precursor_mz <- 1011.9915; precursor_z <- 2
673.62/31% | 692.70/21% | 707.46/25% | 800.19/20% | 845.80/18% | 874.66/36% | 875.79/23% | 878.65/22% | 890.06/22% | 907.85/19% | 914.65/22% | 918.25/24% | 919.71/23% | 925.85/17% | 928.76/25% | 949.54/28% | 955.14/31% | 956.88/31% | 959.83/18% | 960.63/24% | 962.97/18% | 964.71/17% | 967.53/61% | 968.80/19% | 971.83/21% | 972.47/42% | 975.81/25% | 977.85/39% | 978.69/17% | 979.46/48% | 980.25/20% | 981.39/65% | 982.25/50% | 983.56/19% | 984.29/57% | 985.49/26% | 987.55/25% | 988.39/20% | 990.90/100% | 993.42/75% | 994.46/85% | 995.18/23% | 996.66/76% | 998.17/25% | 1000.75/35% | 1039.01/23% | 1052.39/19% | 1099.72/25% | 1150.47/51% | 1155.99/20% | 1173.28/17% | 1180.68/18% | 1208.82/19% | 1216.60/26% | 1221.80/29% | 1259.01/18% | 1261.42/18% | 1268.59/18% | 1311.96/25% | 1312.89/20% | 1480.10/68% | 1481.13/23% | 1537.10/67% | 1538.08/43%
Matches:
1) TATNVGPADSTYTATVNSPR: 90%
Modifications: none; Molecular formula: C84H135N25O33; Precursor error: +1.5 ppm; Cleavages seen: 6 of 19; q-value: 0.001; Organism: Selaginella moellendorffii; Observed mass: 2021.968 Da; Residues whose order the peaks leave open: T1-V5, P7-A8, D9-S10, T11-Y12, T13-A14, T15-R20
Labelled peaks: y14+ at 1480.10, y15+ at 1537.10, y15+ iso1 at 1538.08, y6+ at 673.62, y12+ at 1311.96, y14+ iso1 at 1481.13, b10+ at 914.65, y12+ iso1 at 1312.89, y8+ at 845.80

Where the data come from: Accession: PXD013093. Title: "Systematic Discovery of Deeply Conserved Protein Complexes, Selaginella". The sample material stems from Selaginella moellendorffii. Sample details: run type: fraction series; material: green tissue; extract: native protein extract, size exclusion chromatography; fraction: SEC fraction 23. Digestion was done with trypsin. Acquisition instrument: Orbitrap Fusion Lumos. Fragment masses are of low resolution, good to about 0.5 m/z.